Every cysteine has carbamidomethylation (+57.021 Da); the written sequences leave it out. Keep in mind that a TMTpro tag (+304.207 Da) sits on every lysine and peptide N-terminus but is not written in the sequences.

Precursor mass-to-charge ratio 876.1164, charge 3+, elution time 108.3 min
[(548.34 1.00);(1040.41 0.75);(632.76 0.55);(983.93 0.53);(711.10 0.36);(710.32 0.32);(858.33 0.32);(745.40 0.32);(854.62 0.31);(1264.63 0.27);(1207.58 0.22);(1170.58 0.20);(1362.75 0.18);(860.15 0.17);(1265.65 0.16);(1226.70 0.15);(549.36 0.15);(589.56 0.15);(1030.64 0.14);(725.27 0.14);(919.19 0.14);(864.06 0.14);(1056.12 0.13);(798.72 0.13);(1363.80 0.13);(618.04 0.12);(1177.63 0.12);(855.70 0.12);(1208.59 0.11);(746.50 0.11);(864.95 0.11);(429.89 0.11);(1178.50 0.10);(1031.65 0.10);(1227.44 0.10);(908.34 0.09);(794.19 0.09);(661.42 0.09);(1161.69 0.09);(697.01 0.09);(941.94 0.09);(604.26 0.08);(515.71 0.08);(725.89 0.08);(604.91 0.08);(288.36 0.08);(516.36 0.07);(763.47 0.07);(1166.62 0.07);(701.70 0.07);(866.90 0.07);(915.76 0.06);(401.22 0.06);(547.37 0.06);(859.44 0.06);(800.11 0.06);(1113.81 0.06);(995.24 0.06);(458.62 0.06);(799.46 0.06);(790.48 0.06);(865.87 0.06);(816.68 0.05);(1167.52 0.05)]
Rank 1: DVIILGDFGQGPDSNDYDILR (confidence 99%)
Formula: C110[13C]7H181N27[15N]2O39 | Bond coverage: 14 of 20 | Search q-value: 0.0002 | Protein: Endonuclease/exonuclease/phosphatase family domain-containing protein 1 (EEPD1, Q7L9B9)
What each peak is: 288.36: y2 +LR, 401.22: y3 +I, 516.36: y4 +D, 1207.58: y10, 604.26: y10²⁺, 1264.63: y11 +G, 632.76: y11²⁺, 697.01: y12²⁺ +Q, 725.27: y13²⁺ +G, 798.72: y14²⁺ +F, 745.40: b4, 429.89: b5²⁺ +L, 915.76: b6 +G, 1030.64: b7 +D, 1177.63: b8 +F, 589.56: b8²⁺, 618.04: b9²⁺ +G, 1362.75: b10 +Q, 710.32: b11²⁺ +G, 816.68: b13²⁺ +PD, 860.15: b14²⁺ +S, 1056.12: b17²⁺ +NDY, 1113.81: b18²⁺ +D, 1226.70: b20²⁺ +IL, 661.42: y5-H2O, 746.50: b4 M+1, 1031.65: b7 M+1, 1178.50: b8 M+1, 1208.59: y10 M+1, 1265.65: y11 M+1, 1363.80: b10 M+1

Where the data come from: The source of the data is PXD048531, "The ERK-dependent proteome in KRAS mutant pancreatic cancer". The sample analysed here came from Homo sapiens. Experimental condition: material: cultured cells; health: pancreatic ductal adenocarcinoma (KRAS mutant); extract: total peptides (global proteome); multiplexed conditions: SCH772984 1 uM vs vehicle (DMSO), 1 h and 24 h; fraction: 16. Proteolytic enzyme: trypsin. Peptides were fragmented with CID and the spectra were recorded on Orbitrap Fusion Lumos. Fragment masses are of low resolution, good to about 0.5 m/z.